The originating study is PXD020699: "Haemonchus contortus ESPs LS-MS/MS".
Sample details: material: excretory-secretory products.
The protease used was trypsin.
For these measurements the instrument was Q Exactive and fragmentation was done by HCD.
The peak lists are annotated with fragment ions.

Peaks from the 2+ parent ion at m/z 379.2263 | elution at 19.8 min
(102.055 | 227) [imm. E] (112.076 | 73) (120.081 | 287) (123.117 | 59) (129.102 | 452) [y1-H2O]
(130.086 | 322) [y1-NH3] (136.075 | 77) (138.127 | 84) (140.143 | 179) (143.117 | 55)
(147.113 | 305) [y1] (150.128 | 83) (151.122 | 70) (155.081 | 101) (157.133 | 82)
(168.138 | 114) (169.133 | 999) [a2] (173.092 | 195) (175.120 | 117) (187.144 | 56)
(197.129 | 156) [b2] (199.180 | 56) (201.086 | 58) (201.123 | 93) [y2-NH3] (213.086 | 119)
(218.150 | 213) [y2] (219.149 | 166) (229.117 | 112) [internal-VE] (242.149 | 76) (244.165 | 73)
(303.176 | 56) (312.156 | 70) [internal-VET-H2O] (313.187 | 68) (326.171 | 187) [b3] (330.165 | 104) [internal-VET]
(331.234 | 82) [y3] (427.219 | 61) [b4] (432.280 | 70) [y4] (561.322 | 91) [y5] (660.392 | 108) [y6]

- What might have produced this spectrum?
  PVETLAK (near certain)

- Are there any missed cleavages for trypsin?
  None present.